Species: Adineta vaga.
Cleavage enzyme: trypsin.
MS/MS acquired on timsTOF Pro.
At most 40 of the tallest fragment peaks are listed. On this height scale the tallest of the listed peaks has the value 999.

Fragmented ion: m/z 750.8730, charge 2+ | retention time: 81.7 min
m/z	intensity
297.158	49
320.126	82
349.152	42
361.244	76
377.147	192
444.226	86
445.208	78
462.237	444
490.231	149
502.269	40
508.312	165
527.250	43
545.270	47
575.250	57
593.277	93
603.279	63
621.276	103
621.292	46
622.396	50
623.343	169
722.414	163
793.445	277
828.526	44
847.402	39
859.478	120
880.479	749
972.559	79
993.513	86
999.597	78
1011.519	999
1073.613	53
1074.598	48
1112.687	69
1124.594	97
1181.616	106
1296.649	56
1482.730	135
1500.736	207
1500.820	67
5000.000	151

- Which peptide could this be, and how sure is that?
  FGDGIMSAVDFTIK
Assignment confidence: high

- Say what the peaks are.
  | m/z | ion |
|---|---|
| 320.126 | b3 |
| 349.152 | a4 |
| 361.244 | y3 |
| 377.147 | b4 |
| 462.237 | a5 |
| 490.231 | b5 |
| 508.312 | y4 |
| 593.277 | a6 |
| 621.276 | b6 |
| 623.343 | y5 |
| 722.414 | y6 |
| 793.445 | y7 |
| 880.479 | y8 |
| 993.513 | y9-H2O |
| 1011.519 | y9 |
| 1124.594 | y10 |
| 1181.616 | y11 |
| 1296.649 | y12 |
| 1500.736 | parent |

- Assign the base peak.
  m/z 1011.519 corresponds to y9, i.e. the last 9 residues (MSAVDFTIK), charge 1+.